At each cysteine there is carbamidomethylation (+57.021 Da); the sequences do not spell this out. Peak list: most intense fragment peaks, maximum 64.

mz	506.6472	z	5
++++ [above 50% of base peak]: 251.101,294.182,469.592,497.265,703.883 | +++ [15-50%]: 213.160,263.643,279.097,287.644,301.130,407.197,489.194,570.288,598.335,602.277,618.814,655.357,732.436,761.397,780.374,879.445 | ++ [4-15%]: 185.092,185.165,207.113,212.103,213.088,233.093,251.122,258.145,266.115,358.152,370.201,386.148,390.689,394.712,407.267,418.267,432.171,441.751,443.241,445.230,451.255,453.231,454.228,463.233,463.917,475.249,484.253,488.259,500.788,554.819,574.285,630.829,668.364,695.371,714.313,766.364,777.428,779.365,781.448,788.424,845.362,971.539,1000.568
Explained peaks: y3 (407.197) | y9++ (554.819) | y10++ (598.335) | y11++ (655.357) | y12++ (703.883) | y12+++ (469.592) | y13++ (761.397) | b3 (432.171) | b4 (489.194) | b5 (602.277) | b7 (845.362) | y2-H2O (258.145) | y4-H2O (488.259) | y12-NH3++ (695.371) | a5 (574.285) | int. YHG (358.152)
Proposed sequence: MYHGIQDYDPNSPRVHLVMEK, probability 0.99
Formula: C111H169N31O33S2
Monoisotopic mass: 2528.1940 Da
Share of listed intensity explained: 33%
Backbone bonds with an ion: 10 of 20
Order not fixed by the main ion series: M1-H3, Q6-D7, P13-V18, M19-K21

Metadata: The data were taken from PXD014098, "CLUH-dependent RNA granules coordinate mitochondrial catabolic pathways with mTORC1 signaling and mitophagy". The material is from Mus musculus. Conditions of this sample: material: primary hepatocytes; genotype: liver-specific Cluh knockout. Proteolytic enzyme: trypsin. Precursors were fragmented using HCD; instrument: Q Exactive.